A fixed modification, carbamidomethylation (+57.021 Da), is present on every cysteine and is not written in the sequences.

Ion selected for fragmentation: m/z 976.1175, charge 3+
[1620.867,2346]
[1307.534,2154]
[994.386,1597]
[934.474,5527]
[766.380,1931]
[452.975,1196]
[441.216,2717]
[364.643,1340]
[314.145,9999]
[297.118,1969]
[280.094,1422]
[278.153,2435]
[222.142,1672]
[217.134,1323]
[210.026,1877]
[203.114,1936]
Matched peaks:
- y2, 278.153
- y3, 441.216
- y6, 766.380
- y8, 934.474
- b3, 314.145
- b3-17, 297.118
Ranked matches:
- NAQPFDM[Oxidation]EDKDPQGFQKPAPEVYMK 0.90
Mods: oxidation on M7; Matched intensity: 59%; Cleavages seen: 5 of 24; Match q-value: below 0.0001; From protein: Mitochondrial ribosomal protein S18 (LtaPh_3623400, A0A640KWC9); Residues: 104-128; Protein's organism: Leishmania tarentolae; Neutral mass: 2925.331 Da; Order taken from the database: N1-Q3, P4-K17, P18-A19, P20-V22, M24-K25

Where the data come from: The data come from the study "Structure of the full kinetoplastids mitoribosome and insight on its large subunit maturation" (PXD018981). Species listed for the study: Leishmania tarentolae and Trypanosoma cruzi cruzi. Protease for the digest: trypsin. Acquired on Q Exactive.